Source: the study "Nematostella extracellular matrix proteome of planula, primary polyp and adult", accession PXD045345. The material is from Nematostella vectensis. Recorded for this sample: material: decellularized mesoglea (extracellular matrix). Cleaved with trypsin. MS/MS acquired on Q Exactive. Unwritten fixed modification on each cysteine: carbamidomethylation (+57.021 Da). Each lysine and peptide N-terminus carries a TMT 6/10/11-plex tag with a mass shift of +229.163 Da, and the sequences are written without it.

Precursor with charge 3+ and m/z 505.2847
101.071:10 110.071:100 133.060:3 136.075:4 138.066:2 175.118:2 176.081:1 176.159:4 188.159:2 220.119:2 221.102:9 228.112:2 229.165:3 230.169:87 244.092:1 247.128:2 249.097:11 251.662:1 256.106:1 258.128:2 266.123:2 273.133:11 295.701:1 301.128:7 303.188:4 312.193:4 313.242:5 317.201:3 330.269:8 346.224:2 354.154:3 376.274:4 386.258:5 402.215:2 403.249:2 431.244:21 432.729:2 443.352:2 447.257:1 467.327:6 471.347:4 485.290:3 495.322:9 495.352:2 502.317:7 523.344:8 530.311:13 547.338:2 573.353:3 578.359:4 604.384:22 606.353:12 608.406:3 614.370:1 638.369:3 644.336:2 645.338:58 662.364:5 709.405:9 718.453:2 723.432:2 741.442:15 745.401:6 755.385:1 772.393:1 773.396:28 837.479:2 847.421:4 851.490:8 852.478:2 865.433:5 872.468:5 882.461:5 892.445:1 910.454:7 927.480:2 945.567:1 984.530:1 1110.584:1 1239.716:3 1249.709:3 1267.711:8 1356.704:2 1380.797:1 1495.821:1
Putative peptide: SNVDQHKLD (prob. 99%)
Matched intensity: 70%
Bond coverage: 8 of 8
From protein: Ku domain-containing protein (NEMVEDRAFT_v1g245417, A7SI21)
Residues: 358-366
Species: Nematostella vectensis
Precursor neutral mass: 1512.832 Da
Termini: one end was not made by the enzyme
Order not fixed by the main ion series: none
Annotated peaks:
  247.128 y2
  604.384 y3
  741.442 y4
  984.530 y6
  317.201 b1
  431.244 b2
  530.311 b3
  645.338 b4
  773.396 b5
  910.454 b6
  1267.711 b7
  1380.797 b8
  723.432 y4-H2O
  851.490 y5-H2O
  852.478 y5-NH3
  755.385 b5-H2O
  892.445 b6-H2O
  1249.709 b7-H2O
  403.249 a2
  502.317 a3
  745.401 a5
  882.461 a6
  1239.716 a7
  244.092 internal DQ
  266.123 internal QH
  443.352 internal KL-CO
  467.327 internal HK-CO
  471.347 internal KL
  495.322 internal HK
  608.406 internal HKL
  101.071 Imm-Q
  110.071 Imm-H
  230.169 tag ion